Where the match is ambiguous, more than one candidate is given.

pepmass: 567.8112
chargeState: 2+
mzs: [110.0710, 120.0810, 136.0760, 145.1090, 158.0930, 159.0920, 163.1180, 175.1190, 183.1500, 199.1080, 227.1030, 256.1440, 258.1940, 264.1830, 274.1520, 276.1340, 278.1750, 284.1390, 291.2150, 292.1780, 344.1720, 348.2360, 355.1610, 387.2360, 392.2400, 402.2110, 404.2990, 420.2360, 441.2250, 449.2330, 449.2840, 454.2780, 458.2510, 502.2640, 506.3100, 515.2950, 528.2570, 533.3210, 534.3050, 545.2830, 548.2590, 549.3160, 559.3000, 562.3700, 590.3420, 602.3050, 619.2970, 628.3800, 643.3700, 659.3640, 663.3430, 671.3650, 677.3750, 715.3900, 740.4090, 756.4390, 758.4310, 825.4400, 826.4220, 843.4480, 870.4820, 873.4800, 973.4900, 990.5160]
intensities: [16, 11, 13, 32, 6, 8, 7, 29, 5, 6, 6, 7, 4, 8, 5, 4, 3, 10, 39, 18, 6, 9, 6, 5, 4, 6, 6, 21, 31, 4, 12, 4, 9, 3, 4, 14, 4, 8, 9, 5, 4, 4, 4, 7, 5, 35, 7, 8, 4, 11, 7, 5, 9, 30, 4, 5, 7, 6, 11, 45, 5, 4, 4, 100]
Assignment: (itraq4)-FQLGSPWR
Chance of being right: 0.50
Not ruled out: (itraq4)-FQIGSPWR - 0.50
These differ only by I and L, which have the same mass.
Annotated peaks (best match):
* 843.4480 = y7
* 602.3050 = y5
* 145.1090 = cleaved tag
* 441.2250 = y3-NH3
* 715.3900 = y6
* 175.1190 = y1
* 420.2360 = b2
* 292.1780 = b1
* 826.4220 = y7-NH3
* 659.3640 = b5-H2O
* 120.0810 = F immonium
* 284.1390 = internal PW
* 458.2510 = y3
* 677.3750 = b5
* 264.1830 = a1
* 533.3210 = b3
* 159.0920 = W immonium
* 256.1440 = internal PW-CO
* 344.1720 = y2-NH3
* 825.4400 = y7-H2O
* 158.0930 = y1-NH3
* 590.3420 = b4
* 545.2830 = y4
* 559.3000 = parent-NH3^2
* 528.2570 = y4-NH3
* 392.2400 = a2

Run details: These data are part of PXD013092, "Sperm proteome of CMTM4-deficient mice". The analysed material came from Mus musculus. Recorded for this sample: material: sperm; itraq mix: Cmtm4 knockout and wild type. Digestion protease: trypsin. For these measurements the instrument was Q Exactive.